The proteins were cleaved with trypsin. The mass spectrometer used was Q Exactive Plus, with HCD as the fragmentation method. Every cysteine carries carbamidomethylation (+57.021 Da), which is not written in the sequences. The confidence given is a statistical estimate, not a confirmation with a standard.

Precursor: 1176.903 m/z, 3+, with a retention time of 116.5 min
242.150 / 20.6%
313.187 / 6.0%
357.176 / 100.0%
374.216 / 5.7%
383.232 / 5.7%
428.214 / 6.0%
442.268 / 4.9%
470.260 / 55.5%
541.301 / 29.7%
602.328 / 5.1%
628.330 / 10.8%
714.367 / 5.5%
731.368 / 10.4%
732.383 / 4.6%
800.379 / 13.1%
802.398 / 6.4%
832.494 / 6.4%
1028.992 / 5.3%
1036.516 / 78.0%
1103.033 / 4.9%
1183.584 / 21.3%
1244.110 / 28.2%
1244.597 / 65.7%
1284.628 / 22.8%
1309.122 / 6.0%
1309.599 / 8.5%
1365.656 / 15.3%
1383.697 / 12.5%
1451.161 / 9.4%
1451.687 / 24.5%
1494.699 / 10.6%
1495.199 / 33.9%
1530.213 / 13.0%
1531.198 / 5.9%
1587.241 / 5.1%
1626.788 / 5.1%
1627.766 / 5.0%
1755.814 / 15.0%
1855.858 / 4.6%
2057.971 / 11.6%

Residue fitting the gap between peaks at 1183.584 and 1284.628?
For a gap of 101.044, the match is threonine (T), with residue mass 101.048.

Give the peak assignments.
[(242.150, "internal IQ"), (313.187, "internal QLA"), (357.176, "b3"), (374.216, "y3"), (428.214, "internal VEQA"), (442.268, "a4"), (470.260, "b4"), (541.301, "b5"), (602.328, "y5"), (628.330, "b6"), (731.368, "y6"), (800.379, "b8"), (802.398, "y7"), (1028.992, "y18 2+"), (1036.516, "y9"), (1183.584, "y10"), (1244.110, "y21 2+"), (1284.628, "y11"), (1383.697, "y12"), (1494.699, "y26 2+"), (1495.199, "y26 2+ 13C"), (1530.213, "y27 2+"), (1626.788, "y14"), (1755.814, "y15")]

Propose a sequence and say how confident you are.
DIQLASGDLEPWFTTVENEVTFPHAEVEQAR (firm, 99%)

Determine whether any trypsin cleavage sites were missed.
Count: 0.

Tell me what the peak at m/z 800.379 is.
What appears at m/z 800.379 is b8, namely the first 8 residues (DIQLASGD), charge 1+.

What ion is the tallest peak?
The signal at m/z 357.176 is annotated b3: the first 3 residues (DIQ), charge 1+.

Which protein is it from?
Putative acetolactate synthase isozyme 2 large subunit (ilvG, P0DP89), residues 160 to 190.